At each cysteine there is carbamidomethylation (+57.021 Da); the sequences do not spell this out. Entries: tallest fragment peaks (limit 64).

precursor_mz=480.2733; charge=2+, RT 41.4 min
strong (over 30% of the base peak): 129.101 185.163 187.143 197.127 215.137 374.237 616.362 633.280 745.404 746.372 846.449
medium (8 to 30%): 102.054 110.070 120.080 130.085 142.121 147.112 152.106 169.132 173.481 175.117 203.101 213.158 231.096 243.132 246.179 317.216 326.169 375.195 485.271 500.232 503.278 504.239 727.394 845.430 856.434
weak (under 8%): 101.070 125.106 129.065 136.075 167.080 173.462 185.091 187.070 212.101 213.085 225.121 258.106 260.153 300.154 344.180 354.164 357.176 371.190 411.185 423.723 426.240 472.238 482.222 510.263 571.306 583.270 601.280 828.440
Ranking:
#1 LTELEGAVK (confidence 99%)
Chemical formula: C42H74N10O15; Cleavages seen: 8 of 8; Residues whose order the peaks leave open: none
Peak annotations: 147.112: y1 | 246.179: y2 | 317.216: y3 | 374.237: y4 | 503.278: y5 | 616.362: y6 | 745.404: y7 | 846.449: y8 | 215.137: b2 | 344.180: b3 | 129.101: y1-H2O | 130.085: y1-NH3 | 485.271: y5-H2O | 727.394: y7-H2O | 828.440: y8-H2O | 197.127: b2-H2O | 326.169: b3-H2O | 187.143: a2 | 101.070: int. GA-CO | 129.065: int. GA | 187.070: int. EG | 203.101: int. TE-CO | 213.085: int. TE-H2O | 225.121: int. EL-H2O | 231.096: int. TE | 243.132: int. EL | 258.106: int. EGA | 300.154: int. LEG | 357.176: int. EGAV | 371.190: int. LEGA | 102.054: immonium E

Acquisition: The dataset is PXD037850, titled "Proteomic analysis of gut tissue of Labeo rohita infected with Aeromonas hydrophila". Source organism: Labeo rohita. Proteomic comparison of intestine tissue of Labeo rohita (rohu) infected with Aeromonas hydrophila versus PBS-injected controls, sampled 48 hours after challenge. Label-free discovery proteomics on four pooled samples per group, with targeted SRM validation. Digestion was done with trypsin. Instrument used: Orbitrap Fusion. Fragmentation used: HCD.